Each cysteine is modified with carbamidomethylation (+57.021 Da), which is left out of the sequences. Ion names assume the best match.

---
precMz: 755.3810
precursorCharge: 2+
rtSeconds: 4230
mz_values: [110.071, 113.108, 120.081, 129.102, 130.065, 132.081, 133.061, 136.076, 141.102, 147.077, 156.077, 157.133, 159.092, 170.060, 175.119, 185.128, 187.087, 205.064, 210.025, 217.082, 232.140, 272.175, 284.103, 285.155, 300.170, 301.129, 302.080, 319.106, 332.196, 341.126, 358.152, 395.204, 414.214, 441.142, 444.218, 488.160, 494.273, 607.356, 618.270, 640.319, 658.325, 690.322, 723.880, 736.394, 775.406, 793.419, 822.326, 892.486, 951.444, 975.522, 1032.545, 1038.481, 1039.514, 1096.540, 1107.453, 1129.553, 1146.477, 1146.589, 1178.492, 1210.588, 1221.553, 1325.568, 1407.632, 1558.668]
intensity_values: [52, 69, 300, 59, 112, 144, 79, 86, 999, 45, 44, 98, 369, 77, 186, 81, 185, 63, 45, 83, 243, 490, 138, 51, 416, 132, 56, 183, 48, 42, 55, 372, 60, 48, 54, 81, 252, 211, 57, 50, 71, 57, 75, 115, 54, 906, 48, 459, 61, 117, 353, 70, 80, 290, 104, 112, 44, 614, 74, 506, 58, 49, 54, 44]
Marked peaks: y1 175.119 | y2 232.140 | y3 395.204 | y4 494.273 | y5 607.356 | y6 736.394 | y7 793.419 | y8 892.486 | y9 1039.514 | y10 1096.540 | y11 1210.588 | b2 300.170 | b3 414.214 | b5 618.270 | y7-H2O 775.406 | y9-CH4SO 975.522 | y10-CH4SO 1032.545 | y11-CH4SO 1146.589 | y12-NH3^2 690.322 | a2 272.175 | int GM[+15.9949] 205.064 | int WN 301.129 | int NGM[+15.9949] 319.106 | int WNG 358.152 | immonium Y 136.076 | immonium W 159.092
Proposed sequence: IWNGM[+15.9949]VGELVYGR
Assignment confidence: very strong, 99%
Modified residues: oxidation on M5
Precursor error: +1.9 ppm
Share of listed intensity explained: 63%
Bond coverage: 11 of 12
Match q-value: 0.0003
Neutral mass: 1508.747 Da
Order not shown by the fragments: I1-W2

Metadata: The sample was obtained from Sus scrofa domesticus. Sample conditions: material: cerebellar synaptosome AMPA receptor complexes; treatment: GluA4 nanobody (Nb74) pull-down. The enzyme used for digestion was trypsin. Fragmentation by HCD; spectra measured on Q Exactive Plus.